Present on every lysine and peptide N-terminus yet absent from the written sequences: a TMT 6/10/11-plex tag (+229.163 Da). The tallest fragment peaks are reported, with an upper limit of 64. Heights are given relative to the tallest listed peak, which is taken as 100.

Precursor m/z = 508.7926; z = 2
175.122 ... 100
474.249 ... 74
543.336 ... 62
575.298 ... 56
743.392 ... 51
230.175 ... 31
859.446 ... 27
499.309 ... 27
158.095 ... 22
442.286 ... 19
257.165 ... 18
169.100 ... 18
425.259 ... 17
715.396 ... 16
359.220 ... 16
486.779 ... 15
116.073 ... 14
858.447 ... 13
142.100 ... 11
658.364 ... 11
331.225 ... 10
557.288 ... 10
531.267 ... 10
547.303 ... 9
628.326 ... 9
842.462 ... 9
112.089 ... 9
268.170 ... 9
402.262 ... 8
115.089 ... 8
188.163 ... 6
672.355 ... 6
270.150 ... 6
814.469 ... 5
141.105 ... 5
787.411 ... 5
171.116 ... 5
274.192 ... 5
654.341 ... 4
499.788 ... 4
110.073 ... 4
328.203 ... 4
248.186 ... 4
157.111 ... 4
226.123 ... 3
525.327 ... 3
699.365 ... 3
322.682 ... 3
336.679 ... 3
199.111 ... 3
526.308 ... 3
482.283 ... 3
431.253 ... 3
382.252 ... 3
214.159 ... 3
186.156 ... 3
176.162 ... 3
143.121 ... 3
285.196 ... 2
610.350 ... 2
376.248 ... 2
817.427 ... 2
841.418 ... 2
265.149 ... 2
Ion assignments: 175.122 is y1 +R, 274.192 is y2 +V, 442.286 is y4 +PA, 543.336 is y5 +T, 658.364 is y6 +D, 359.220 is b1 +E, 474.249 is b2 +D, 575.298 is b3 +T, 672.355 is b4 +P, 743.392 is b5 +A, 842.462 is b6 +V, 157.111 is y1-18, 158.095 is y1-17, 257.165 is y2-17, 328.203 is y3-17, 425.259 is y4-17, 525.327 is y5-18, 526.308 is y5-17, 557.288 is b3-18, 654.341 is b4-18, 331.225 is a1, 547.303 is a3, 715.396 is a5, 814.469 is a6, 499.788 is prec-18(2+), 141.105 is int(PA-28), 143.121 is int(AV-28), 169.100 is int(PA), 171.116 is int(AV), 199.111 is int(TP), 268.170 is int(PAV), 270.150 is int(TPA), 112.089 is R-17 immonium, 230.175 is whole tag
Possible peptides:
1) EDTPAVR, probability 0.90
Molecular formula: C40[13C]4H74N11[15N]O15
Calculated monoisotopic mass: 1015.5501 Da
Backbone bonds with an ion: 6 of 6
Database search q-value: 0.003
Observed mass: 1015.571 Da
Order not shown by the fragments: none

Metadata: The proteins underwent trypsin digestion. Method used for fragmentation: HCD.